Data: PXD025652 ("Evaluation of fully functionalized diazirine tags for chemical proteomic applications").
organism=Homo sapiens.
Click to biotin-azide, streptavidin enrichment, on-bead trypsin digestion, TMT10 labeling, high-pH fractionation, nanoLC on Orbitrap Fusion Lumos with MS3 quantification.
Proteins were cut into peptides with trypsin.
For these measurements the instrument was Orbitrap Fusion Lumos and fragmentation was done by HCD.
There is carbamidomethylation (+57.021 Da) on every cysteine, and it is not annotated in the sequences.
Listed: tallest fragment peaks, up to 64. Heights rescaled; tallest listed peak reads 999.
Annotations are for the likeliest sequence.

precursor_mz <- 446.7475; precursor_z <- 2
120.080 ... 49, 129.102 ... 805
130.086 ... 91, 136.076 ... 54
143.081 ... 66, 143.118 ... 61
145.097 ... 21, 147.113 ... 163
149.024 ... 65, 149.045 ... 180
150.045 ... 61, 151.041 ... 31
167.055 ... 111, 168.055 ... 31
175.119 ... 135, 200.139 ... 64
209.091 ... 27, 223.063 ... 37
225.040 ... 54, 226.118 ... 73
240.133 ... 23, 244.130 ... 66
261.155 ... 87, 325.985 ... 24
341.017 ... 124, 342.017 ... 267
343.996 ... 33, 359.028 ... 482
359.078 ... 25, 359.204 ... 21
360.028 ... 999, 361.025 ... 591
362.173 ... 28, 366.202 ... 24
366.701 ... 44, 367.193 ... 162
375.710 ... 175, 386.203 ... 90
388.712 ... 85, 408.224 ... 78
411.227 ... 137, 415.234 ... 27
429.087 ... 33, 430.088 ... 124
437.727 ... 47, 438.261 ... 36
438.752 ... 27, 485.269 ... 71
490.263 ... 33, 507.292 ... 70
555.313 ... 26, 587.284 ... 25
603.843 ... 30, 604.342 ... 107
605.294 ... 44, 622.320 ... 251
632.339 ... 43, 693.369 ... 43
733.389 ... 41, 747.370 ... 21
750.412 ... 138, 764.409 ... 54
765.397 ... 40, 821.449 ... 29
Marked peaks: 147.113: y1, 261.155: y2, 408.224: y3, 507.292: y4, 622.320: y5, 750.412: y6, 375.710: y6^2+, 821.449: y7, 411.227: y7^2+, 143.081: b2, 386.203: b4, 485.269: b5, 632.339: b6, 129.102: y1-H2O, 130.086: y1-NH3, 244.130: y2-NH3, 490.263: y4-NH3, 605.294: y5-NH3, 733.389: y6-NH3, 366.701: y6-H2O^2+, 367.193: y6-NH3^2+, 604.342: a6, 362.173: DVF internal, 120.080: F immonium
Peptide call: AAKDVFNK
Confidence: very high, 99%
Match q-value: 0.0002 | From protein: Non-selective voltage-gated ion channel VDAC3 (VDAC3, Q9Y277) | Position in protein: 13-20 | Protein's organism: Homo sapiens